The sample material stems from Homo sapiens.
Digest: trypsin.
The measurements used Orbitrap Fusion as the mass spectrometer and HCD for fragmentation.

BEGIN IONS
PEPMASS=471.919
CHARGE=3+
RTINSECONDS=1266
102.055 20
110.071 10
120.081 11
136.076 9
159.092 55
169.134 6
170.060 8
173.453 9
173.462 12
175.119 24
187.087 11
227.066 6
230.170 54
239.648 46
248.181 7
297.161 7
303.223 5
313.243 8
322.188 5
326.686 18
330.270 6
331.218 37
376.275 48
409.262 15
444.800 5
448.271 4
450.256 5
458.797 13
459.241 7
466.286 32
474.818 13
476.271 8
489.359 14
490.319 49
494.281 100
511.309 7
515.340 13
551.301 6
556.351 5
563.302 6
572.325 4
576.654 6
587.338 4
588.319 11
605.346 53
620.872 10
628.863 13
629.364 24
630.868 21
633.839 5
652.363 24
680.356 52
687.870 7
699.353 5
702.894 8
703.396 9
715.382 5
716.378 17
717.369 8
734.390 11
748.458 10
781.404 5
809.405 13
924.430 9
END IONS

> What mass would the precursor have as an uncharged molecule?
Subtract 1.00728 from the m/z and multiply the result by 3: 1412.735 Da.

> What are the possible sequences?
{"[TMT6plex]-TYWEDNK[TMT6plex]": "secure, 99%"}

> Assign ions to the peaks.
494.281	b2
159.092	Imm-W
230.170	intact tag
605.346	y3
680.356	b3
490.319	y2
376.275	y1
331.218	b1
466.286	a2
652.363	a3
102.055	Imm-E
716.378	y4-H2O
809.405	b4
588.319	y3-NH3
734.390	y4
136.076	Imm-Y
924.430	b5
717.369	y4-NH3
476.271	b2-H2O
781.404	a4
303.223	a1
587.338	y3-H2O

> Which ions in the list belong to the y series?
y1, y2, y3 and y4.

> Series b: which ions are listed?
b1, b2, b3, b4 and b5.